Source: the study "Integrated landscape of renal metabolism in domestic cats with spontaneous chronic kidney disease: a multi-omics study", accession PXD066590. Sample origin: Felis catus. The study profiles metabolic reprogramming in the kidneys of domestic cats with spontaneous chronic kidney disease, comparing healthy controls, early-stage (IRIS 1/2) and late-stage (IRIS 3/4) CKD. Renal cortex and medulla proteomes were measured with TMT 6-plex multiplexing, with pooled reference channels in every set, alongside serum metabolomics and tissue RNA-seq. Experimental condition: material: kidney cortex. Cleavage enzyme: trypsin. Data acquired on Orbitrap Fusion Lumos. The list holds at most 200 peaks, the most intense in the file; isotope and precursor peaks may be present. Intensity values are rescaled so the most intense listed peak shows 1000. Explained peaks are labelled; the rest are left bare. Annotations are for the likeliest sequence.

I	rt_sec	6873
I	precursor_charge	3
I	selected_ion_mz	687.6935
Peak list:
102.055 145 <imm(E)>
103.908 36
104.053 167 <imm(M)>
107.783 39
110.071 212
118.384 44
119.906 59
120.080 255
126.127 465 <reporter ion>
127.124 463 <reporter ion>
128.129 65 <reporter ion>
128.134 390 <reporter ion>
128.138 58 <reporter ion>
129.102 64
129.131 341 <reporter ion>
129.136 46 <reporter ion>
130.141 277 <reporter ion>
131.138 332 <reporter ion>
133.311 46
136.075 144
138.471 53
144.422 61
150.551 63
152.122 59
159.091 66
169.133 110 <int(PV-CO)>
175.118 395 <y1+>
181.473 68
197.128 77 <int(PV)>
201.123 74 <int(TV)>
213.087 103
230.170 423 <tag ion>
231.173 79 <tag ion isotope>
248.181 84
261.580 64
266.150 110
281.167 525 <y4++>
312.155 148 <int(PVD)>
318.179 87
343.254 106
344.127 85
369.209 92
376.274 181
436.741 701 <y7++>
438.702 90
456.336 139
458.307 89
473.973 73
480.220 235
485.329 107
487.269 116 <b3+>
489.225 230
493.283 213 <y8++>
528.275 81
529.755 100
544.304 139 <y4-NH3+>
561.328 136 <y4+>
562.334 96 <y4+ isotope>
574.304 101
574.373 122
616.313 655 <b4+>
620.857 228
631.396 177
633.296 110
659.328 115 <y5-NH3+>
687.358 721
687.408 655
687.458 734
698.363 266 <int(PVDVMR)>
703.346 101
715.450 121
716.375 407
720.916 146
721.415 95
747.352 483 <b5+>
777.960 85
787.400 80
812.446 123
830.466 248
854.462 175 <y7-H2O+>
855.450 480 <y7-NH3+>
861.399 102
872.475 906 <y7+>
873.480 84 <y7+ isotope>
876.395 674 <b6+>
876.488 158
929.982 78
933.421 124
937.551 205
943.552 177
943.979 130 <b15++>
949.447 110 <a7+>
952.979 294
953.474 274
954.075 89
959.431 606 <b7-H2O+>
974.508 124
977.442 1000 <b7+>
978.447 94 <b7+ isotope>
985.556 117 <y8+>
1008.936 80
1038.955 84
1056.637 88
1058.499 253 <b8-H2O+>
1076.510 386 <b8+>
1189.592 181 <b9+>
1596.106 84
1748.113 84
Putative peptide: (+229.16)-GAEEMETVIPVDVMRR, probability 0.99
Modifications: a TMT 6/10/11-plex tag on the N-terminus
Molecular formula: C84[13C]4H150N23[15N]O28S2
Theoretical neutral mass: 2060.0597 Da
Error: -0.5 ppm
Share of listed intensity explained: 57%
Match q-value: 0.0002
Protein match: DJ-1/PfpI domain-containing protein (PARK7, A0ABI7ZWL6)
Species: Felis catus
Precursor neutral mass: 2060.059 Da
Order taken from the database: G1-E3, P10-D12, V13-R15